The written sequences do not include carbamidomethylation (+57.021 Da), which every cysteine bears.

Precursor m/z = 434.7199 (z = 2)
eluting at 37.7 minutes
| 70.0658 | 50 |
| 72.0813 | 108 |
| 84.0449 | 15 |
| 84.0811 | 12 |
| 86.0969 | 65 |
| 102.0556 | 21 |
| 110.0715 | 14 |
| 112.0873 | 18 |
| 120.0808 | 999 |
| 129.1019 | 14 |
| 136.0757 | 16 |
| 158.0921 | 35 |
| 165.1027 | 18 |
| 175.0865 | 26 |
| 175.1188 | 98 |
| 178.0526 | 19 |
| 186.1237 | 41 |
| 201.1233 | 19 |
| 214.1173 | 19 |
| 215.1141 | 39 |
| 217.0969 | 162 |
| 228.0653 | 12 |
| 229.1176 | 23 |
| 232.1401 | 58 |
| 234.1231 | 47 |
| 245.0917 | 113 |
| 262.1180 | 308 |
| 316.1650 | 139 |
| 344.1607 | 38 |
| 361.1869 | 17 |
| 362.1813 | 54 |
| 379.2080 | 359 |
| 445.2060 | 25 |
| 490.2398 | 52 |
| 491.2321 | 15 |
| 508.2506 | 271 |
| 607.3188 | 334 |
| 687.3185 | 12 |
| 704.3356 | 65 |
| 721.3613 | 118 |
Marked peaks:
- immonium V, 72.0813
- immonium E-H2O, 84.0449
- immonium E, 102.0556
- immonium R-NH3, 112.0873
- immonium F, 120.0808
- y(1)-NH3, 158.0921
- y(1), 175.1188
- int NV-CO, 186.1237
- int VE-CO, 201.1233
- int NV, 214.1173
- y(2)-NH3, 215.1141
- int VE, 229.1176
- y(2), 232.1401
- a(2), 234.1231
- b(2)-NH3, 245.0917
- b(2), 262.1180
- b(3)-NH3, 344.1607
- b(3), 361.1869
- y(3)-NH3, 362.1813
- y(3), 379.2080
- y(4)-H2O, 490.2398
- y(4), 508.2506
- y(5), 607.3188
- y(6)-NH3, 704.3356
- y(6), 721.3613
Proposed sequence: FNVEFGR
Confidence in the match: firm, 99%
PTMs: none | Calculated monoisotopic mass: 867.4239 Da | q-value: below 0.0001 | Protein match: L-glutamate gamma-semialdehyde dehydrogenase (RAM_13525, A0A9R0NV43) | Position in protein: 152-158 | Species: Amycolatopsis mediterranei | Measured neutral mass: 867.425 Da | Order not shown by the fragments: none

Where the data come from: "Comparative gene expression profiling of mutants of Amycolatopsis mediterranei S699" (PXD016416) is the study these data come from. The biological source of the sample is Amycolatopsis mediterranei S699. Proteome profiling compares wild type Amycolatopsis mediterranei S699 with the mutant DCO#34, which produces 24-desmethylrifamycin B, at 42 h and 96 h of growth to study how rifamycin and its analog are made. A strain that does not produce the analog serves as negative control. The sample: material: cells. Protein cleavage by trypsin. Run on Q Exactive.